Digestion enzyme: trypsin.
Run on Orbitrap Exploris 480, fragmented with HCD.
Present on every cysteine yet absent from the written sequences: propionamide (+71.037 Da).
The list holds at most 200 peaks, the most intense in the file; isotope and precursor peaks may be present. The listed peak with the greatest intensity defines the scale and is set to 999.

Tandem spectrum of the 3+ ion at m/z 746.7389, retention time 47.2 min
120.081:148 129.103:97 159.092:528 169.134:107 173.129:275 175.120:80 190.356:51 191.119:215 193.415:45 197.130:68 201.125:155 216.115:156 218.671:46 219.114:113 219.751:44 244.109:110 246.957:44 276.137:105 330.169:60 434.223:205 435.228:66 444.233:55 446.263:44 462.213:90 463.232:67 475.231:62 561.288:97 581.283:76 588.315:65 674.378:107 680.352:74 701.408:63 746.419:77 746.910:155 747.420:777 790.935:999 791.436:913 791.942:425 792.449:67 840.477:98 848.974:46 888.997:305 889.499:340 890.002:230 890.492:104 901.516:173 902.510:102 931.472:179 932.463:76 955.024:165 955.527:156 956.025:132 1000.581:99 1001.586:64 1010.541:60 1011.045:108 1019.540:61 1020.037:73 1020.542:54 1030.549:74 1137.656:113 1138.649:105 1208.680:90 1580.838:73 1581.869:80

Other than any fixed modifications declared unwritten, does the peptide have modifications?
No, none.

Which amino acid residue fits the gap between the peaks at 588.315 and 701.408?
That is a gap of 113.093, so it matches leucine or isoleucine (L/I) (residue mass 113.084).

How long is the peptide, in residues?
It has 20 residues.

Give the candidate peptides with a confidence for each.
1. AFGWPVPQFAHVSLILGQDR 0.99

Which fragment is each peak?
m/z 120.081: immonium F
m/z 159.092: immonium W
m/z 169.134: int PV-CO
m/z 173.129: int SL-CO
m/z 175.120: y1
m/z 191.119: a2
m/z 197.130: int PV
m/z 201.125: int SL
m/z 216.115: int GW-CO
m/z 219.114: b2
m/z 244.109: int GW
m/z 276.137: b3
m/z 434.223: a4
m/z 435.228: a4 13C
m/z 462.213: b4
m/z 475.231: y4
m/z 581.283: int PQFAH
m/z 588.315: y5
m/z 680.352: int PQFAHV
m/z 701.408: y6
m/z 790.935: y14(2+)
m/z 791.436: y14(2+) 13C
m/z 791.942: y14(2+) 13C2
m/z 792.449: y14(2+) 13C3
m/z 840.477: y15(2+)
m/z 888.997: y16(2+)
m/z 889.499: y16(2+) 13C
m/z 890.002: y16(2+) 13C2
m/z 901.516: y8
m/z 1000.581: y9
m/z 1001.586: y9 13C
m/z 1010.541: y18(2+)
m/z 1011.045: y18(2+) 13C
m/z 1137.656: y10
m/z 1138.649: y10 13C
m/z 1208.680: y11
m/z 1580.838: y14

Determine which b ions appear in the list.
b2, b3 and b4.

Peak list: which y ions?
y1, y4, y5, y6, y8, y9, y10, y11, y14, y15, y16 and y18.

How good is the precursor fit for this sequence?
The error is +9.1 ppm relative to the theoretical m/z of 746.7321.

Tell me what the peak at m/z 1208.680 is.
The ion at m/z 1208.680 is y11, corresponding to the last 11 residues (AHVSLILGQDR), charge 1+.